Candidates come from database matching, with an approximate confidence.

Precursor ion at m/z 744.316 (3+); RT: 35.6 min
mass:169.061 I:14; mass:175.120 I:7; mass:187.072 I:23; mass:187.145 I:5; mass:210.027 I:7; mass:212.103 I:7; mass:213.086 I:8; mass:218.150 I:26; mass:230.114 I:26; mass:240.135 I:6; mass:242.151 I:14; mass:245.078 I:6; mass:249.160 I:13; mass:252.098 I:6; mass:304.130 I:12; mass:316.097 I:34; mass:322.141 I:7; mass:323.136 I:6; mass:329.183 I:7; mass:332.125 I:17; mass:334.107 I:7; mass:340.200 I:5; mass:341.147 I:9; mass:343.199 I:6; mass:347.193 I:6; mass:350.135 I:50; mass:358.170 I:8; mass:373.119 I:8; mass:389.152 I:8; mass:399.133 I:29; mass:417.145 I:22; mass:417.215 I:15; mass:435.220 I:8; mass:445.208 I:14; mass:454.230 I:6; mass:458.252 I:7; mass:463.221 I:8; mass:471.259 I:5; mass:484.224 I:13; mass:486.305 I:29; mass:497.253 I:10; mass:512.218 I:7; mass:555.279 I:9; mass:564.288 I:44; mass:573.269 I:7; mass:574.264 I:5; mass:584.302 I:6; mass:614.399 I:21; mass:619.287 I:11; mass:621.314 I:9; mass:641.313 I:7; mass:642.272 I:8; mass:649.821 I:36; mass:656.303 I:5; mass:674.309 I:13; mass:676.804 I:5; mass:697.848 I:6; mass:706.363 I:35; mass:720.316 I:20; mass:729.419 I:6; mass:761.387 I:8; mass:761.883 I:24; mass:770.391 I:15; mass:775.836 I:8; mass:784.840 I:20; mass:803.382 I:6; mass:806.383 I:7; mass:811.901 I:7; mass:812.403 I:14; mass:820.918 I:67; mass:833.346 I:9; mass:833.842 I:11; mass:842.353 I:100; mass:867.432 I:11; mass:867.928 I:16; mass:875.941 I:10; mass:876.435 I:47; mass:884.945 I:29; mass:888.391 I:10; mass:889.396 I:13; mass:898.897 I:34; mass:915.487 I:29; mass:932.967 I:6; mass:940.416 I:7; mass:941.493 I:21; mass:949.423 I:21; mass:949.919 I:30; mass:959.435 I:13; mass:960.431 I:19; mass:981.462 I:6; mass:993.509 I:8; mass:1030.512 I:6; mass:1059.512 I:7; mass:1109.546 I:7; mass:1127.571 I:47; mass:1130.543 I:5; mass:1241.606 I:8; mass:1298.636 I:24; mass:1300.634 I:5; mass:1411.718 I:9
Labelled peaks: [(169.061, "b2-H2O"), (187.072, "b2"), (218.150, "y2"), (316.097, "b3-H2O"), (329.183, "y3-H2O"), (334.107, "b3"), (347.193, "y3"), (417.145, "b4-H2O"), (497.253, "y8(2+)"), (619.287, "y10(2+)"), (676.804, "y11(2+)"), (720.316, "y12(2+)"), (775.836, "y13-H2O(2+)"), (784.840, "y13(2+)"), (833.346, "y14-H2O(2+)"), (833.842, "y14-NH3(2+)"), (842.353, "y14(2+)"), (898.897, "y15(2+)"), (940.416, "y16-H2O(2+)"), (949.423, "y16(2+)"), (949.919, "y16(2+) isotope"), (993.509, "y8")]
Likeliest peptide: EGM[+15.9949]TIDESDEDNK[+14.0157]NFEEAK, probability 99%
Chemical formula: C90H139N23O41S; Bond coverage: 11 of 18; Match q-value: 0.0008; Source protein: Heat shock protein 90 (HSP2, D7FJU9); Protein positions: 530-548; Organism: Ectocarpus siliculosus
Probable co-eluting peptide: EGYLQTQIGNPDGEDKPNKK, 3+, precursor 744.37. Ions: b3 350.135, b4 463.221, y4 486.305, y5 614.399, y8 915.487, y9 1030.512, y10 1127.571, y11 1241.606, y12 1298.636, y13 1411.718

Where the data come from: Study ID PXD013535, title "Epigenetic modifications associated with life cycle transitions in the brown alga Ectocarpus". The sample was sourced from Ectocarpus siliculosus. Sample conditions: strain: Ec32; material: histones from isolated nuclei; extract: acid-extracted histones, SDS-PAGE gel band, protease digest. Cleaved with trypsin. Instrument: Q Exactive HF-X (fragmentation by HCD).